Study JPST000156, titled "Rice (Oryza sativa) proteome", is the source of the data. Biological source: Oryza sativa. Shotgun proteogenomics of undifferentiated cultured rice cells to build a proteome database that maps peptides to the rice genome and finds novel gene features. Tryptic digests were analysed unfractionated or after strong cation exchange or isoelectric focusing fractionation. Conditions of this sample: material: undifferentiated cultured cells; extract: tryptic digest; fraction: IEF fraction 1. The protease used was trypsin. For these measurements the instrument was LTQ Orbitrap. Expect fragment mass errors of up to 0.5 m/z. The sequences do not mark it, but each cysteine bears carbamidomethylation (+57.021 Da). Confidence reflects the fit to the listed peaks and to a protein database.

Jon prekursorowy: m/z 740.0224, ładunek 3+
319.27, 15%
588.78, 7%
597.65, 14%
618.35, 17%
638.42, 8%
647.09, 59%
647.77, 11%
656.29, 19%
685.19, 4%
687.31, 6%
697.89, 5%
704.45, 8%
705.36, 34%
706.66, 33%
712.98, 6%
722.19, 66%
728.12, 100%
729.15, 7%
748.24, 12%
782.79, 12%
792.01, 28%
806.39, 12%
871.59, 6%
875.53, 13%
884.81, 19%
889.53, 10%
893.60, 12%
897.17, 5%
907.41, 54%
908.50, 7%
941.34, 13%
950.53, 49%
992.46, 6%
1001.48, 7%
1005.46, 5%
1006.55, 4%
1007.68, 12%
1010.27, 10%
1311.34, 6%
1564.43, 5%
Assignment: DTNGSQFFITTVTTSWLDGK - fairly confident
Mods: none; Molecular formula: C99H148N24O34; Theoretical neutral mass: 2217.0590 Da; Precursor mass error: -6.1 ppm; Matched intensity: 51%; Bonds covered: 7 of 19; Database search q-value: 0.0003; Precursor neutral mass: 2217.045 Da
What each peak is: {"907.41": "y8", "950.53": "b17(2+)", "705.36": "y6", "706.66": "b13(2+)", "792.01": "b15-H2O(2+)", "656.29": "b12(2+)", "884.81": "b16-H2O(2+)", "618.35": "y5", "319.27": "y3", "597.65": "b11-H2O(2+)", "941.34": "b17-H2O(2+)", "748.24": "b14-H2O(2+)", "806.39": "y7", "647.77": "b12-H2O(2+) or b12-NH3(2+)", "889.53": "y8-H2O", "1001.48": "y18(2+)", "908.50": "y8 13C", "687.31": "y6-H2O", "697.89": "b13-H2O(2+)", "1006.55": "y9"}